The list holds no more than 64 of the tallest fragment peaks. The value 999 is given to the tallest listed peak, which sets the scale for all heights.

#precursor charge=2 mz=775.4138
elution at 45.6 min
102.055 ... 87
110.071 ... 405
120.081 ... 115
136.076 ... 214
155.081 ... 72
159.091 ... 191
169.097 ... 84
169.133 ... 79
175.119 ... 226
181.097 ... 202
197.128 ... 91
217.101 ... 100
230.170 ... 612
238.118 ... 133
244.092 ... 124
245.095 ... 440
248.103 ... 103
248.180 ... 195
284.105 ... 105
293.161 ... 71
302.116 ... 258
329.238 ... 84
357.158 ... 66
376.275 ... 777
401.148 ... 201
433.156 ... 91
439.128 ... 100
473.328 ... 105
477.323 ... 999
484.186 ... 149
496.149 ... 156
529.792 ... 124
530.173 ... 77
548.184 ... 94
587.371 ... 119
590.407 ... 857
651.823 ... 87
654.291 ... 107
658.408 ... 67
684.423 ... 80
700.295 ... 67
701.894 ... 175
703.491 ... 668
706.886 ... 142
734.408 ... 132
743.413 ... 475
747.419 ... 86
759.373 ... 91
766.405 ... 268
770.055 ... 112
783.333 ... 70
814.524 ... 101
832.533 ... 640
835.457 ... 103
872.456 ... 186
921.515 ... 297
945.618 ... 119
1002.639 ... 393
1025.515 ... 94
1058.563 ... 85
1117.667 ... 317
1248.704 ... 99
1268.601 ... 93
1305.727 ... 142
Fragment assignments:
ion	m/z
y1	376.275
y2	477.323
y3	590.407
y4	703.491
y5	832.533
y6	945.618
y7	1002.639
y8	1117.667
y9	1248.704
y10	1305.727
y11++	701.894
b2	245.095
b3	302.116
b4	433.156
b5	548.184
y5-H2O	814.524
b2-CH4SO	181.097
b3-CH4SO	238.118
b3-H2O	284.105
b5-CH4SO	484.186
b5-H2O	530.173
b7-CH4SO	654.291
b8-CH4SO	783.333
a2	217.101
precursor-CH4SO++	743.413
precursor-H2O++	766.405
internal-PG	155.081
internal-PGMD	401.148
immonium E	102.055
tag ion	230.170
Putative IDs:
1) M[Oxidation]PGMDGLELLTK[TMT6plex]: confident
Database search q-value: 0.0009
Neutral mass: 1548.813 Da
Order taken from the database: none

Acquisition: This one is from Oceanidesulfovibrio marinus. Sample details: run type: fraction series; strain: CS1; material: cells. The protein sample was treated with trypsin for digestion. Data were collected with HCD fragmentation on Q Exactive Plus.